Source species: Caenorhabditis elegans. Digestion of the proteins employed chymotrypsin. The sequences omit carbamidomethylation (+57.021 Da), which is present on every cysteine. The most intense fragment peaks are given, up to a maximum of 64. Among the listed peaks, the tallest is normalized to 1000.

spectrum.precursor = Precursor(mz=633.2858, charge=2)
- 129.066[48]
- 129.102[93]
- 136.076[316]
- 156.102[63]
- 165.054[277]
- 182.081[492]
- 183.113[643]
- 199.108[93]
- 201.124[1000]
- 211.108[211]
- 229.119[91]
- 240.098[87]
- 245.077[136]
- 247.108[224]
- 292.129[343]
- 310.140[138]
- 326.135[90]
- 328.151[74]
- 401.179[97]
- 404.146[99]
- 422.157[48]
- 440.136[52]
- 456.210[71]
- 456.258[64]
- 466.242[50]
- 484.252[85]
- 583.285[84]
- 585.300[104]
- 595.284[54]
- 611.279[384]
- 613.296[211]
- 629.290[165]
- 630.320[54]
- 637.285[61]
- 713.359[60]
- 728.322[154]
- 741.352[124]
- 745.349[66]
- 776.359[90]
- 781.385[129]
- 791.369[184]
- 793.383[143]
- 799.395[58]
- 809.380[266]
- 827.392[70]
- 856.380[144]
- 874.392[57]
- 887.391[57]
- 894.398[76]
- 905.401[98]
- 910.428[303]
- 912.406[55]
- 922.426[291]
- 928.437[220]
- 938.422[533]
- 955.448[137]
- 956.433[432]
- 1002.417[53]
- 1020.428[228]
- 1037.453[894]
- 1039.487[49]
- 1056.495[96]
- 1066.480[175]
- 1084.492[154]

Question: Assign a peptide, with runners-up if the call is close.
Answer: EVDERPTEQY
How sure: secure

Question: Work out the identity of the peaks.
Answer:
ion	m/z
immonium Y	136.076
y1	182.081
internal PT	199.108
a2	201.124
b2-H2O	211.108
b2	229.119
internal DE	245.077
y2-H2O	292.129
y2	310.140
b3-H2O	326.135
internal PTE	328.151
internal DER	401.179
y3-NH3	422.157
internal PTEQ	456.210
internal ERPT	484.252
b5-H2O	611.279
b5	629.290
y5	637.285
y6-NH3	776.359
y6	793.383
a7	799.395
b7-H2O	809.380
b7	827.392
y7-NH3	905.401
y7	922.426
a8	928.437
b8-H2O	938.422
b8	956.433
y8-NH3	1020.428
y8	1037.453
a9	1056.495
b9-H2O	1066.480
b9	1084.492

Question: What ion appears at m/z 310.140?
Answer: The peak at m/z 310.140 is y2: the last 2 residues (QY), charge 1+.

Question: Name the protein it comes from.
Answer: 26S protease regulatory subunit 6A (rpt-5, O76371), residues 167 to 176.

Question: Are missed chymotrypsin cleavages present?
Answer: No missed sites.